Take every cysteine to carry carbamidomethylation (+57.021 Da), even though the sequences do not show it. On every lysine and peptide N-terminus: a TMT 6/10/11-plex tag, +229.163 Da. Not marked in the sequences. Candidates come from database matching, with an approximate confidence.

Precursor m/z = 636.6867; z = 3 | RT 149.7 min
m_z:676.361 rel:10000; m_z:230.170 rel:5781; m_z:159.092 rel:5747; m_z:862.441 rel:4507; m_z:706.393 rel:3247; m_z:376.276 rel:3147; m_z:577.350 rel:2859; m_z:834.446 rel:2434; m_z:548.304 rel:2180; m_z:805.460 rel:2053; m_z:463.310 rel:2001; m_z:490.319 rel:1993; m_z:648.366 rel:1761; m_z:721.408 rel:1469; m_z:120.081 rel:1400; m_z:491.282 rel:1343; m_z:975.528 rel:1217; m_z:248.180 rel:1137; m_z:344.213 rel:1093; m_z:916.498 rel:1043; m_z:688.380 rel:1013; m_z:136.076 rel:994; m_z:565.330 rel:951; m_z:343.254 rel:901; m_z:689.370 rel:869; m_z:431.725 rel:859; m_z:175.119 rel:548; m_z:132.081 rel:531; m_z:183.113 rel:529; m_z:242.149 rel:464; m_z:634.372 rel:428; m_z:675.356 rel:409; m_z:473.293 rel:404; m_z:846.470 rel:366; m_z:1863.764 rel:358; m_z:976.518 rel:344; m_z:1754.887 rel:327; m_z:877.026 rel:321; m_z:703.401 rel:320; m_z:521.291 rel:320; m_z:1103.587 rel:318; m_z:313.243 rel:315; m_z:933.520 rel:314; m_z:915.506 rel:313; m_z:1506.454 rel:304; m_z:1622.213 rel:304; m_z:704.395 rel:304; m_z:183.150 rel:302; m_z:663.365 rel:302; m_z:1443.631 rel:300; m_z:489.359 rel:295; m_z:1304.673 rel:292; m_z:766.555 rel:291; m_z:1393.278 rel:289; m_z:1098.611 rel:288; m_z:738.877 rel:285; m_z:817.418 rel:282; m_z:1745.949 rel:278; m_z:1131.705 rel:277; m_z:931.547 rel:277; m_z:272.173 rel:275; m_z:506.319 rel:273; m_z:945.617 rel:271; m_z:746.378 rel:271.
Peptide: NFGQWLQVENSK
Assignment confidence: very high
Runners-up: none close
Modified residues: only the fixed ones | Theoretical neutral mass: 1907.0307 Da | Intensity explained: 74% | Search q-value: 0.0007 | Order not fixed by the main ion series: none
Marked peaks: 120.08 Imm-F, 159.09 Imm-W, 230.17 whole tag, 242.15 int(LQ), 344.21 b1, 376.28 y1, 463.31 y2, 491.28 b2, 548.30 b3, 577.35 y3, 648.37 a4, 676.36 b4, 688.38 y4-H2O, 689.37 y4-NH3, 706.39 y4, 805.46 y5, 834.45 a5, 862.44 b5, 915.51 y6-H2O, 916.50 y6-NH3, 933.52 y6, 975.53 b6, 1103.59 b7

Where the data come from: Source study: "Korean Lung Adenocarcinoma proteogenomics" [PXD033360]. Sample from Homo sapiens. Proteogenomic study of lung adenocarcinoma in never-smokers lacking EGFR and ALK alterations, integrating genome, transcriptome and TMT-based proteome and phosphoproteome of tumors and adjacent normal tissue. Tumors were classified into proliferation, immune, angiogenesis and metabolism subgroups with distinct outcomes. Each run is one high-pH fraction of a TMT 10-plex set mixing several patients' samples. Experimental condition: material: lung tissue; clinical group: never-smoker lung adenocarcinoma without EGFR or ALK alteration; extract: tryptic peptides, high-pH reversed-phase fraction, global proteome; fraction: 12. Digestion was done with trypsin. Instrument and fragmentation method: Q Exactive, HCD.